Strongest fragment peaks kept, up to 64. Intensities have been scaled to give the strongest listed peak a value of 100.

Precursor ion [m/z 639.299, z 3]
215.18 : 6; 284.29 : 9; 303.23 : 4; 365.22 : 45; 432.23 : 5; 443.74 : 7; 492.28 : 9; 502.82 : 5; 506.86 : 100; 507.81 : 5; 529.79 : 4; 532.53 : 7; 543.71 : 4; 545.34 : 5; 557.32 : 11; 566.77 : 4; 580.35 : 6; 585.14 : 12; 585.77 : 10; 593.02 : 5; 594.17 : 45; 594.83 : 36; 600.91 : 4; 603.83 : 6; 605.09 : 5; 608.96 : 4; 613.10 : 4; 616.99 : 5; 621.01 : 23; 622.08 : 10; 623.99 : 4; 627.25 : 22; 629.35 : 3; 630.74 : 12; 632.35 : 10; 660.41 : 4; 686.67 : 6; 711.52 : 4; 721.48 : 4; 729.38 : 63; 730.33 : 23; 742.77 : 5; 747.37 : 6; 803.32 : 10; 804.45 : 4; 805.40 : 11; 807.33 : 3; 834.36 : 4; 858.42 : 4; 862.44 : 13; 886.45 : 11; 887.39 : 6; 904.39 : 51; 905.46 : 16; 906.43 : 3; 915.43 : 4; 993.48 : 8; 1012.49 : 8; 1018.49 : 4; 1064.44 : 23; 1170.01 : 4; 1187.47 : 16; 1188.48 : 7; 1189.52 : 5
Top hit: EHPEFYTPGEPSLEQR, near certain
Modifications: none
Elemental formula: C85H122N22O29
Theoretical neutral mass: 1914.8748 Da
Matched intensity: 63%
Precursor neutral mass: 1914.875 Da
Order not shown by the fragments: E1-Y6, Q15-R16
Marked peaks:
mz,ion
303.23,y2
365.22,y6^2
432.23,y3
492.28,b8-H2O^2
506.86,y9^2
529.79,b9^2
545.34,y4
557.32,y10^2
585.14,b10-H2O^2
594.17,b10^2
632.35,y5
729.38,y6
730.33,y6 isotope
742.77,b13^2
803.32,b6
804.45,b6 isotope
807.33,b14^2
858.42,y7
862.44,b15-H2O^2
886.45,b7-H2O
887.39,b7-H2O isotope
904.39,b7
905.46,b7 isotope
915.43,y8
1012.49,y9
1187.47,b10
1188.48,b10 isotope

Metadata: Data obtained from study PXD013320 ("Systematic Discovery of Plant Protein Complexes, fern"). Sample origin: Ceratopteris richardii. Experimental condition: run type: fraction series; material: frond extract; extract: native extract, size exclusion chromatography. Proteolysis was carried out with trypsin. Acquired on Orbitrap Fusion. MS2 resolution: low (0.5 m/z tolerance).